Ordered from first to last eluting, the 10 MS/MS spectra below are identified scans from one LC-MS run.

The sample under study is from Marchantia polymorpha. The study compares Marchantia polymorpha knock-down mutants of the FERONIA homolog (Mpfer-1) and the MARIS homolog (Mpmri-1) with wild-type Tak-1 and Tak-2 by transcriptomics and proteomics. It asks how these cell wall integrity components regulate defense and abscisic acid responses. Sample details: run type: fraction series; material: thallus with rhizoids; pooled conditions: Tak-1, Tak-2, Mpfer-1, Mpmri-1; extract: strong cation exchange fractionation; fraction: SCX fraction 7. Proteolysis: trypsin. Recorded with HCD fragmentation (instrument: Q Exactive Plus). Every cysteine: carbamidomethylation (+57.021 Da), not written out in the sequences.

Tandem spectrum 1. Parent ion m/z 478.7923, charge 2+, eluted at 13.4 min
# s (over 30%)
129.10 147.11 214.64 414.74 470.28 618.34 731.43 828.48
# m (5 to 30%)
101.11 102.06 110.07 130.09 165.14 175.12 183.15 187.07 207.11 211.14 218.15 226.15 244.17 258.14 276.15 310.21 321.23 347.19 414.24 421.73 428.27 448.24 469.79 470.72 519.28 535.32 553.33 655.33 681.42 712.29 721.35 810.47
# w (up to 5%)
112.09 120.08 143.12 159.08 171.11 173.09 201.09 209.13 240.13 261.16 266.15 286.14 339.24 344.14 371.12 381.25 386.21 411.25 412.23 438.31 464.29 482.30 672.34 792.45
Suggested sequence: KPLVATAEK
Certainty: 0.99
Chemical formula: C43H77N11O13 | Explained intensity: 66% | Cleavages seen: 8 of 8 | Neutral mass: 955.570 Da
Explained peaks:
a1 101.11
E immonium 102.06
y1-H2O 129.10
y1-NH3 130.09
int(VA-CO) 143.12
y1 147.11
int(VA) 171.11
int(AT) 173.09
int(AE) 201.09
b2-NH3 209.13
b4-NH3^2 211.14
b2 226.15
y2-H2O 258.14
y2 276.15
int(PLV) 310.21
b3-H2O 321.23
b3 339.24
y3 347.19
int(PLVA) 381.25
y8^2 414.74
b4 438.31
y4 448.24
precursor-H2O^2 469.79
precursor-NH3^2 470.28
int(PLVAT) 482.30
y5 519.28
int(PLVATA) 553.33
y6 618.34
b7 681.42
y7 731.43
b8-H2O 792.45
b8 810.47
y8 828.48

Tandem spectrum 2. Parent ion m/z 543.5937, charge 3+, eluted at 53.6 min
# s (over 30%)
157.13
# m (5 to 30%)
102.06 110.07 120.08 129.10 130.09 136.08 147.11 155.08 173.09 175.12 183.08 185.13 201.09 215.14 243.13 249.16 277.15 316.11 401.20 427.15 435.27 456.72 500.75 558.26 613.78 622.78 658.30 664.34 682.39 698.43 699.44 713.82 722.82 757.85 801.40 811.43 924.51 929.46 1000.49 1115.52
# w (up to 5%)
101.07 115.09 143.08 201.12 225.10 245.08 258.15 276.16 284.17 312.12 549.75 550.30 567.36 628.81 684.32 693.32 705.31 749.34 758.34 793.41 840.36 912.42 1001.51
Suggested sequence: AIEAEDAQHNDFLR
Certainty: 0.99
Chemical formula: C69H105N21O25 | Explained intensity: 67% | Cleavages seen: 10 of 13 | Neutral mass: 1627.759 Da
Explained peaks:
Q immonium 101.07
E immonium 102.06
H immonium 110.07
F immonium 120.08
a2 157.13
int(EA-CO) 173.09
y1 175.12
int(EA-H2O) 183.08
b2 185.13
int(EA) 201.09
int(IE-CO) 215.14
int(IE) 243.13
int(ED) 245.08
int(AED) 316.11
y6^2 401.20
y3 435.27
y7-NH3^2 456.72
y8^2 500.75
y9-NH3^2 549.75
y9^2 558.26
y10-H2O^2 613.78
y10^2 622.78
y11^2 658.30
y5 664.34
y12-H2O^2 713.82
y12^2 722.82
y6 801.40
y7-NH3 912.42
y7 929.46
y8 1000.49
y9 1115.52
Looks chimeric with: YLEDVLAHK (2+, m/z 544.29): y1 147.11, b2 277.15, y2 284.17, y5 567.36, y6 682.39, y7 811.43, y8 924.51

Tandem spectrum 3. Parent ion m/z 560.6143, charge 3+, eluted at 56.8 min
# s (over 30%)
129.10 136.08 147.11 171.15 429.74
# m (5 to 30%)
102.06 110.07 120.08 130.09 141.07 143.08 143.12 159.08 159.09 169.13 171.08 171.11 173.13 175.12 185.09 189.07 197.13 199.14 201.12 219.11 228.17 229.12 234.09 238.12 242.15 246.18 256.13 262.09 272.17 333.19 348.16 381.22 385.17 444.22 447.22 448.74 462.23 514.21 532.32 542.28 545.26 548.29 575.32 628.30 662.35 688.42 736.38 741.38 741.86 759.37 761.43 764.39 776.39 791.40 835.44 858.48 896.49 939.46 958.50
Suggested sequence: VKPSAEEYNSLEWK
Certainty: 0.99
Chemical formula: C76H114N18O25 | Explained intensity: 43% | Cleavages seen: 9 of 13 | Neutral mass: 1678.821 Da
Explained peaks:
E immonium 102.06
y1-H2O 129.10
y1-NH3 130.09
Y immonium 136.08
y1 147.11
W immonium 159.09
b2 228.17
int(PSA-H2O) 238.12
b5^2 242.15
int(PSA) 256.13
y2 333.19
int(PSAE) 385.17
y3-H2O 444.22
y3 462.23
y4 575.32
y5 662.35
b7 741.38
y6-NH3 759.37
y6 776.39
y7 939.46

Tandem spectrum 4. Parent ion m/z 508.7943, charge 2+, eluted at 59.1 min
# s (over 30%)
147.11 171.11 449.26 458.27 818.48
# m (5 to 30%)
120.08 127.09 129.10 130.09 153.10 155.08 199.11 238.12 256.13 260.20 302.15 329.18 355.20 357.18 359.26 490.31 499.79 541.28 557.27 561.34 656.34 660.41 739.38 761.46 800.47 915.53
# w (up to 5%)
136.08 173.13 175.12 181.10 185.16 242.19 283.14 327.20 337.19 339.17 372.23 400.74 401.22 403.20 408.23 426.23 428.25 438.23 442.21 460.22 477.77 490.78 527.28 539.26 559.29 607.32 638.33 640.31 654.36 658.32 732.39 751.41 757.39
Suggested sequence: TPGTVAMVLK
Certainty: 0.99
Chemical formula: C45H81N11O13S | Explained intensity: 87% | Cleavages seen: 9 of 9 | Neutral mass: 1015.574 Da
Explained peaks:
int(PG-CO) 127.09
y1-H2O 129.10
y1-NH3 130.09
y1 147.11
int(PG) 155.08
a2 171.11
b2-H2O 181.10
b2 199.11
b3-H2O 238.12
y2-H2O 242.19
b3 256.13
y2 260.20
int(VAM) 302.15
a4 329.18
b4-H2O 339.17
int(PGTV) 355.20
b4 357.18
y3 359.26
y7-H2O^2 372.23
y8-H2O^2 400.74
int(VAMV) 401.22
int(TVAM) 403.20
int(PGTVA) 426.23
b5-H2O 438.23
y9-H2O^2 449.26
y9^2 458.27
y4 490.31
precursor-H2O^2 499.79
b6 527.28
int(PGTVAM) 557.27
y5 561.34
b7-H2O 640.31
b7 658.32
y6 660.41
b8-H2O 739.38
b8 757.39
y7 761.46
y8-H2O 800.47
y8 818.48
y9 915.53

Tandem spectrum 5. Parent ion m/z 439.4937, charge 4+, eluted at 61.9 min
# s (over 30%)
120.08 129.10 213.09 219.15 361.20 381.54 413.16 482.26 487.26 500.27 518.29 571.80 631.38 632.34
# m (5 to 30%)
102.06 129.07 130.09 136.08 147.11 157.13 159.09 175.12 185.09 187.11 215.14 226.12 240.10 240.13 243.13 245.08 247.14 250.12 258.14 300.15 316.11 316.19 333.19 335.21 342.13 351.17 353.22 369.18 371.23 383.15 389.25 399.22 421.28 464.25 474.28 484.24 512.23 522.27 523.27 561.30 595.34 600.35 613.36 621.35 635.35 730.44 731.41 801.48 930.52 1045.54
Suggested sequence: EKLEIPDEAVIENKK
Certainty: 0.99
Chemical formula: C77H131N19O27 | Explained intensity: 48% | Cleavages seen: 12 of 14 | Neutral mass: 1753.946 Da
Explained peaks:
a1 102.06
y1-H2O 129.10
y1-NH3 130.09
y1 147.11
b2-H2O 240.13
b2 258.14
int(EAV) 300.15
int(DEA) 316.11
y5^2 316.19
int(PDE) 342.13
b3-H2O 353.22
b3 371.23
y10^3 381.54
y3 389.25
int(PDEA) 413.16
b4-H2O 482.26
b4 500.27
int(PDEAV) 512.23
y4 518.29
y9^2 523.27
y10^2 571.80
b5-H2O 595.34
b5 613.36
y5 631.38
y6 730.44
y7 801.48
y8 930.52
y9 1045.54

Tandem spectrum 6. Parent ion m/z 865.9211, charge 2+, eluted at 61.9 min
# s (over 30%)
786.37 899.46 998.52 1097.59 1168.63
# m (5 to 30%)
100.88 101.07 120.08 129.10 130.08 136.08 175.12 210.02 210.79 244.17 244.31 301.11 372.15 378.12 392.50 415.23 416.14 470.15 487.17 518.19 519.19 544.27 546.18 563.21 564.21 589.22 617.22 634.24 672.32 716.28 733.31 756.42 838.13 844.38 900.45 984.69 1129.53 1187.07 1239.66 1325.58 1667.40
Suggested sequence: FDDNAAVVINQEGNPK
Certainty: 0.99
Chemical formula: C74H115N21O27 | Explained intensity: 72% | Cleavages seen: 11 of 15 | Neutral mass: 1729.828 Da
Explained peaks:
Q immonium 101.07
F immonium 120.08
y1-H2O 129.10
y1-NH3 130.08
y2 244.17
int(DNA) 301.11
int(NQE) 372.15
b3 378.12
y4 415.23
int(DDNA) 416.14
y5 544.27
b5-NH3 546.18
b5 563.21
b6-NH3 617.22
b6 634.24
y6 672.32
b7-NH3 716.28
b7 733.31
y7 786.37
y8 899.46
y9 998.52
y10 1097.59
y11 1168.63
y12 1239.66

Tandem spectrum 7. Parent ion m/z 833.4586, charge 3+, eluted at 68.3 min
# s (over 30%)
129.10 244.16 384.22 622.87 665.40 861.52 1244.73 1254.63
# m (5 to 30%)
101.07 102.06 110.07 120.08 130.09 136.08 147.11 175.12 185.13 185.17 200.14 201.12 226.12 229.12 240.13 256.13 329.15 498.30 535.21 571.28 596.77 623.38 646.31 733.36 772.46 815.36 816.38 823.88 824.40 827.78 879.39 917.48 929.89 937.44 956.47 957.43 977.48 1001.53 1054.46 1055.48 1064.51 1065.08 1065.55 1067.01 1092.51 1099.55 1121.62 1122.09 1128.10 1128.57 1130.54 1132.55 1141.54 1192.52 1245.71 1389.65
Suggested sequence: KQIQDDLDQGLPSAKPVPPVGAPK
Certainty: 0.90
Chemical formula: C111H184N30O35 | Explained intensity: 61% | Cleavages seen: 10 of 23 | Neutral mass: 2497.354 Da
Explained peaks:
Q immonium 101.07
b2-H2O^2 120.08
y1-H2O 129.10
y1-NH3 130.09
y1 147.11
int(AK) 200.14
int(DL-CO) 201.12
int(GAP) 226.12
int(DL) 229.12
b2-NH3 240.13
y2 244.16
int(PSA) 256.13
int(PSAK) 384.22
b4 498.30
b10^2 571.28
y13^2 622.87
y7 665.40
precursor-NH3^3 827.78
y9 861.52
b17^2 917.48
b8 956.47
y21^2 1065.08
y22^2 1121.62
b22^2 1128.10
b10 1141.54
y13 1244.73
b11 1254.63

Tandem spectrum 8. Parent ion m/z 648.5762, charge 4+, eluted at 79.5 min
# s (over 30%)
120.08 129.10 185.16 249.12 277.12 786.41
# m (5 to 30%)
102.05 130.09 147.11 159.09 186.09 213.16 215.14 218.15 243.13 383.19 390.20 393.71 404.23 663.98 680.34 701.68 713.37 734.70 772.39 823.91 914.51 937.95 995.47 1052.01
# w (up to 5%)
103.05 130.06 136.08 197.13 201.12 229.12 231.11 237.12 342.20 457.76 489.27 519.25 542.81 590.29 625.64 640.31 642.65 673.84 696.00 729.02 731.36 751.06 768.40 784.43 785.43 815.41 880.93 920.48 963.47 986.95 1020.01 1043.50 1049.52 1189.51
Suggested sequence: FEIVLDNNGKDM(ox)DAVKPVADWAK
Certainty: 0.99
Chemical formula: C115H179N29O37S | Explained intensity: 91% | Cleavages seen: 18 of 22 | Neutral mass: 2590.276 Da
Explained peaks:
E immonium 102.05
F immonium 120.08
y1-H2O 129.10
y1-NH3 130.09
y1 147.11
W immonium 159.09
int(IV-CO) 185.16
int(PV) 197.13
y2-NH3 201.12
int(IV) 213.16
int(EI-CO) 215.14
y2 218.15
int(LD) 229.12
int(EI) 243.13
a2 249.12
b2 277.12
int(EIV) 342.20
int(PVAD) 383.19
b3 390.20
y7^2 393.71
y3 404.23
y8^2 457.76
b4 489.27
y4 519.25
y10^2 542.81
y5 590.29
y17^3 625.64
int(PVADWA) 640.31
y18^3 663.98
y12^2 673.84
y19^3 701.68
y13^2 731.36
y20^3 734.70
y7-H2O 768.40
y21^3 772.39
y7 786.41
y22^3 815.41
y15^2 823.91
y16^2 880.93
y8 914.51
y17^2 937.95
y18-CH4SO^2 963.47
y18-NH3^2 986.95
y18^2 995.47
y19-CH4SO^2 1020.01
y19-NH3^2 1043.50
y19^2 1052.01

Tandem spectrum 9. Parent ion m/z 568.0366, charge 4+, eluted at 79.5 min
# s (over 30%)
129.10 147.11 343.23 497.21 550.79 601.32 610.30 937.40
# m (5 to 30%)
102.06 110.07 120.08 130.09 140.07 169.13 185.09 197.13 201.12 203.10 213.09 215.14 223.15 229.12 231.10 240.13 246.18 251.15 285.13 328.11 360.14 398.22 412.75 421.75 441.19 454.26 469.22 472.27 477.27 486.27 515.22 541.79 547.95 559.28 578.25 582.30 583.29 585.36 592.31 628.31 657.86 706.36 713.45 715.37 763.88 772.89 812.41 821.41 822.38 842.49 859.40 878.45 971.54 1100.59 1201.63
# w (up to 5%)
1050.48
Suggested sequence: ETFHLPDDLTEEEKLEPVK
Certainty: 0.99
Chemical formula: C101H157N23O36 | Explained intensity: 90% | Cleavages seen: 16 of 18 | Neutral mass: 2268.117 Da
Explained peaks:
a1 102.06
H immonium 110.07
F immonium 120.08
y1-H2O 129.10
y1-NH3 130.09
y1 147.11
int(PV-CO) 169.13
int(PV) 197.13
int(DL-CO) 201.12
a2 203.10
b2-H2O 213.09
int(LT) 215.14
int(HL-CO) 223.15
int(DL) 229.12
b2 231.10
y2 246.18
int(HL) 251.15
int(FH) 285.13
int(PDD) 328.11
y3 343.23
int(TEE) 360.14
int(FHL) 398.22
y7-H2O^2 412.75
y7^2 421.75
int(LPDD) 441.19
y4-H2O 454.26
y4 472.27
y8-H2O^2 477.27
y8^2 486.27
b4-H2O 497.21
b4 515.22
y9-H2O^2 541.79
y14^3 547.95
y9^2 550.79
y5 585.36
y10-H2O^2 592.31
y10^2 601.32
b5-H2O 610.30
b5 628.31
y11^2 657.86
y12-H2O^2 706.36
y6 713.45
y12^2 715.37
y13-H2O^2 763.88
y13^2 772.89
y14-H2O^2 812.41
y14^2 821.41
b7-H2O 822.38
y7 842.49
b8-H2O 937.40
y8 971.54
y9 1100.59
y10 1201.63

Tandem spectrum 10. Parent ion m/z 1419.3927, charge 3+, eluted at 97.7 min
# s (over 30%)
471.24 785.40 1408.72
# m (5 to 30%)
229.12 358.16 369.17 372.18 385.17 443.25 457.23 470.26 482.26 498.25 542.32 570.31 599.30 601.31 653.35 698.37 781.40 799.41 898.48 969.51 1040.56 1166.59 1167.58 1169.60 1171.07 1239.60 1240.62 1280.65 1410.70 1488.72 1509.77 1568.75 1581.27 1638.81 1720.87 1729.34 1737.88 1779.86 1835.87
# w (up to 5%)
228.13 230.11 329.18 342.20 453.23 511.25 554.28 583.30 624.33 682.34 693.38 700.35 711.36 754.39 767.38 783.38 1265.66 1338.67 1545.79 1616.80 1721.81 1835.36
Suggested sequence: VEELVQTPEAAIPEAVEEKVEEVVETPAAEAAIPSPVEEK
Certainty: 0.90
Chemical formula: C187H303N43O69 | Explained intensity: 67% | Cleavages seen: 18 of 39 | Neutral mass: 4255.156 Da
Explained peaks:
int(VQ) 228.13
b2 229.12
int(QT) 230.11
int(VQT) 329.18
int(ELV) 342.20
b3 358.16
int(PEAA) 369.17
int(EEL) 372.18
a4 443.25
b4-H2O 453.23
int(VEEV) 457.23
int(ELVQ) 470.26
b4 471.24
int(PEAAI) 482.26
int(PAAEAA) 511.25
a5 542.32
b5 570.31
y5-H2O 583.30
y5 601.31
b6 698.37
b7-H2O 781.40
y7 785.40
b7 799.41
y8 898.48
y9 969.51
y10 1040.56
b11 1167.58
y11 1169.60
b12 1280.65
y14 1408.72
y15 1509.77
y16 1638.81
y17 1737.88
Looks chimeric with: TPADIPWGDSGVDYVVESTGVFTNIAK (2+, m/z 1419.70): b4 385.17, b5 498.25, y11 1166.59, y12 1265.66